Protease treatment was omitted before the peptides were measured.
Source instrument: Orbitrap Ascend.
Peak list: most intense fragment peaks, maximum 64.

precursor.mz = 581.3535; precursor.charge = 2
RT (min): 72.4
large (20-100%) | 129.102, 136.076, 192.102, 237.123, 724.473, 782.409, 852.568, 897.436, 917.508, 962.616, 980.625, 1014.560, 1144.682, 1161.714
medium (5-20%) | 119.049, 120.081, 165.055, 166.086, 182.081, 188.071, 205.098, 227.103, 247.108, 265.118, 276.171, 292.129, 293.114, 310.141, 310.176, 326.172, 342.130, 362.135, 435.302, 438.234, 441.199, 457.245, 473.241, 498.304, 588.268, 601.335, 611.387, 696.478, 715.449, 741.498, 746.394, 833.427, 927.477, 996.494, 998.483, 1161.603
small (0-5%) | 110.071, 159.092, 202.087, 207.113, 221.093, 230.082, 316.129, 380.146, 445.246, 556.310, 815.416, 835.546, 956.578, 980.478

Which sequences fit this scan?
RVLELLKQY, 99%

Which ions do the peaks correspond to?
136.076 -> Y immonium, 182.081 -> y1, 292.129 -> y2-H2O, 293.114 -> y2-NH3, 310.141 -> y2, 438.234 -> y3, 498.304 -> b4, 611.387 -> b5, 696.478 -> a6, 724.473 -> b6, 835.546 -> b7-NH3, 852.568 -> b7, 962.616 -> b8-H2O, 980.625 -> b8
Likely co-fragmented peptide: YTDPEVFKY/2 at m/z 581.28, with 265.118 -> b2, 310.176 -> y2, 380.146 -> b3, 457.245 -> y3, 556.310 -> y4, 782.409 -> y6, 897.436 -> y7, 980.478 -> b8, 998.483 -> y8